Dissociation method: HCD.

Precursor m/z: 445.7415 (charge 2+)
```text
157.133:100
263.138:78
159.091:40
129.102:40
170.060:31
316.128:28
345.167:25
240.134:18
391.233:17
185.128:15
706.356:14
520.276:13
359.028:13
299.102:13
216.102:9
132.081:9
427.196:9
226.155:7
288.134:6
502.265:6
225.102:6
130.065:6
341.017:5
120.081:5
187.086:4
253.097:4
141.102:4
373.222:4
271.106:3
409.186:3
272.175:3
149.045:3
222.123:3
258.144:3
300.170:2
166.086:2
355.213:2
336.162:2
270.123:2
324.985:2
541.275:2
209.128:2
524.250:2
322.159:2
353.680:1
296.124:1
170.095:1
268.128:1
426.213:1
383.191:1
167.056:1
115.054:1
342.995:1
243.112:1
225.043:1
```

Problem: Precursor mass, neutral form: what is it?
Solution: 889.468 Da, the result of (m/z minus 1.00728) times 2.

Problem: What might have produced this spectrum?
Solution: ALWEKPF - 98%

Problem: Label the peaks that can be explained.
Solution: y1 (166.086), y2 (263.138), y3 (391.233), y4 (520.276), y5 (706.356), y5(2+) (353.680), b2 (185.128), y3-H2O (373.222), y4-H2O (502.265), y5-NH3(2+) (345.167), a2 (157.133), int KP (226.155), int EK-H2O (240.134), int EK (258.144), int LW-CO (272.175), int WE-CO (288.134), int LW (300.170), int WE (316.128), int WEKP (541.275), imm. F (120.081), imm. W (159.091)

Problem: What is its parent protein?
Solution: Kallistatin (SERPINA4, P29622), residues 217 to 223.

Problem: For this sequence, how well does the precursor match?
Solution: Theory gives m/z 445.7422; the error is then -1.5 ppm.

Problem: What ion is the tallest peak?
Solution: The signal at m/z 157.133 corresponds to a2, namely the first 2 residues (AL), charge 1+, minus CO.

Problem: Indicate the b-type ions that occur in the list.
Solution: b2.